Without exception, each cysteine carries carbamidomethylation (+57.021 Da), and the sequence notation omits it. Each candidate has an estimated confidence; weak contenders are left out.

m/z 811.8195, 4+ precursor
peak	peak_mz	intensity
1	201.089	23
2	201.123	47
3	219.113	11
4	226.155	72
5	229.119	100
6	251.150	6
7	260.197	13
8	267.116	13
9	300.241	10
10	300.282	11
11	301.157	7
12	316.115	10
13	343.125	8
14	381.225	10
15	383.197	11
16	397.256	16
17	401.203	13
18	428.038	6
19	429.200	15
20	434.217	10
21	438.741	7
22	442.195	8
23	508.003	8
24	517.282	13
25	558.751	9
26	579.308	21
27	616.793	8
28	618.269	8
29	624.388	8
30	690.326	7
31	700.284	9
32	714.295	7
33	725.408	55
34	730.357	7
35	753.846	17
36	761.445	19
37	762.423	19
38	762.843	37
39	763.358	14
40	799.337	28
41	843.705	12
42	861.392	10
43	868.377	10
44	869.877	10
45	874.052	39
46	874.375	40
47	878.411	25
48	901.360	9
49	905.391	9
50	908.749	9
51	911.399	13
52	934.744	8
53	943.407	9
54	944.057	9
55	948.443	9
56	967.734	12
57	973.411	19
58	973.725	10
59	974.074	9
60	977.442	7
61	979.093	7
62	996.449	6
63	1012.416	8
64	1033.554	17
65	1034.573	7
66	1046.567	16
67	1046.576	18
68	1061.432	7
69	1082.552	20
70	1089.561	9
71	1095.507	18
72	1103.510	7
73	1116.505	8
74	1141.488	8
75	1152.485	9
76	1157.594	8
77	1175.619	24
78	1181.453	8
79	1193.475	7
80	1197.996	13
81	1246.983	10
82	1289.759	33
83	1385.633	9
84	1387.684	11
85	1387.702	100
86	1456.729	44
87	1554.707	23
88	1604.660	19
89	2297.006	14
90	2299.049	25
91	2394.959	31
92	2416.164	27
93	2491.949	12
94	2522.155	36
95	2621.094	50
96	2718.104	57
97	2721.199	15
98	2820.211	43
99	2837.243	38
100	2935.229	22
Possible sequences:
1. LDAEPKPCS[Phospho]DTNS[Phospho]DS[Phospho]PDEGLDHNIHIK (65%)
2. LDAEPKPCSDT[Phospho]NS[Phospho]DS[Phospho]PDEGLDHNIHIK (30%)
These differ only in where the modification sits.
Taxon: Homo sapiens | Measured neutral mass: 3243.249 Da
Annotation for the first candidate:
201.12	a2
229.12	b2
260.20	y2
316.12	int(DAE)
381.23	y6++
397.26	y3
401.20	a4
429.20	b4
438.74	y7++
579.31	y10-H2O++
624.39	y5
761.45	y6
869.88	y15-H3PO4++
1046.58	y9
1157.59	y10-H2O
1175.62	y10
1193.48	b10
1246.98	y21-H3PO4++
1387.70	y12
1456.73	y13-H3PO4
1554.71	y13
2718.10	y23-H3PO4

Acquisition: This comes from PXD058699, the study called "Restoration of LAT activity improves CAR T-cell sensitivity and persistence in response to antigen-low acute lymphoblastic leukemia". Sample organism: Homo sapiens. For digestion, trypsin was used. Instrument: Q Exactive HF-X. The peak lists were processed by MaxQuant, which moves fragments of known charge to their 1+ m/z.